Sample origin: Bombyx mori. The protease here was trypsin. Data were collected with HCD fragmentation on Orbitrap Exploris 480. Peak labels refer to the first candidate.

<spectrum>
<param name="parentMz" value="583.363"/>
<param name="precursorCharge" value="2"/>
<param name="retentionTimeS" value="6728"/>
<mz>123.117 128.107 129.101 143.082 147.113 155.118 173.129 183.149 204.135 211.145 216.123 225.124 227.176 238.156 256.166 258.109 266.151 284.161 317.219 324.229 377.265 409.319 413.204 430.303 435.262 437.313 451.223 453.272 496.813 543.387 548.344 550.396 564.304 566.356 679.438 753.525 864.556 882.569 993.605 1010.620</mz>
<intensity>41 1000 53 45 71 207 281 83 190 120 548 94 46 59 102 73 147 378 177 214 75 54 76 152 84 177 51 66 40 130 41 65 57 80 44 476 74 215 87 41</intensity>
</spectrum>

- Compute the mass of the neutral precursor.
  The m/z less the proton mass (1.00728), all multiplied by 2, is 1164.711 Da.

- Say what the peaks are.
  128.107  a1
147.113  y1
183.149  internal-PI-CO
204.135  y2
211.145  internal-PI
227.176  internal-IL
256.166  a2
258.109  internal-QE
266.151  b2-H2O
284.161  b2
317.219  y3
324.229  internal-PIL
377.265  y7++
413.204  b3
430.303  y4
437.313  internal-PILL
453.272  internal-EPIL
496.813  y9-H2O++
543.387  y5
550.396  internal-PILLL
753.525  y7
864.556  y8-H2O
882.569  y8
993.605  y9-NH3
1010.620  y9

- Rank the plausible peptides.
  (ac)-LQEPILLLGK (confidence 85%)

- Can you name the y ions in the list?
  y1, y2, y3, y4, y5, y7, y8 and y9.